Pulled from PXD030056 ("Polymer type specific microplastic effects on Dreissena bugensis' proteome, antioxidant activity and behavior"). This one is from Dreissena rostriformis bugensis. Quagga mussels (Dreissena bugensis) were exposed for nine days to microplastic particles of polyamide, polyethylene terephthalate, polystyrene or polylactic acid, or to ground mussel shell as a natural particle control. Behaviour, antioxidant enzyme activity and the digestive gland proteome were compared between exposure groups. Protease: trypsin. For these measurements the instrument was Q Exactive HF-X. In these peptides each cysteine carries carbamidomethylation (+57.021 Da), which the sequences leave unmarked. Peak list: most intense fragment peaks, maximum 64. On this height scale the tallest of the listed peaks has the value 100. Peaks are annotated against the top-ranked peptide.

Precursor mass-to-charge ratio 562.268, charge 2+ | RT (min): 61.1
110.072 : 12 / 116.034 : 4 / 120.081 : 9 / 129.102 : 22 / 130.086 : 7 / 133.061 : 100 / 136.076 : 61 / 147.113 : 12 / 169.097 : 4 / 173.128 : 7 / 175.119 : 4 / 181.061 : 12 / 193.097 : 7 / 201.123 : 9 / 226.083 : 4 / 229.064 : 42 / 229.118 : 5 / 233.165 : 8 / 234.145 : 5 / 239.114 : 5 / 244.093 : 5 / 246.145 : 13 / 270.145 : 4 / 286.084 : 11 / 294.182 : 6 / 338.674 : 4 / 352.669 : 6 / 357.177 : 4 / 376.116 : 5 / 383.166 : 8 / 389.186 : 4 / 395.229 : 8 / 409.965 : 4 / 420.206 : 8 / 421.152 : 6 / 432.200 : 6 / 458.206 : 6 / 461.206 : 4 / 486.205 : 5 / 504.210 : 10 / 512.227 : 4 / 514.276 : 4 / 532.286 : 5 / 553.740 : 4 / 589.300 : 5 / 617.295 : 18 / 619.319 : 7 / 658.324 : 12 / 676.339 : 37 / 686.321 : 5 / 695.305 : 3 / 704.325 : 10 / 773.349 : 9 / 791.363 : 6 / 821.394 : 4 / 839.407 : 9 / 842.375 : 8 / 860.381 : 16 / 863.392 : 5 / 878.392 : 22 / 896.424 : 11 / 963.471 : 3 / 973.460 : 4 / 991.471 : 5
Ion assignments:
  133.06 y1
  878.39 b8
  617.30 b5
  860.38 b8-H2O
  246.15 y2
  504.21 b4
  704.33 b6
  773.35 b7-H2O
  420.21 y4
  352.67 b6^2
  791.36 b7
  991.47 b9
  486.21 b4-H2O
  686.32 b6-H2O
  589.30 a5
  229.12 y2-NH3
  376.12 int MED
  389.19 b3
  973.46 b9-H2O
  116.03 y1-NH3
Potential peptides:
* KMEDISSSLN (99%)
Elemental formula: C45H78N12O19S
Cleavages seen: 7 of 9
Residues whose order the peaks leave open: K1-E3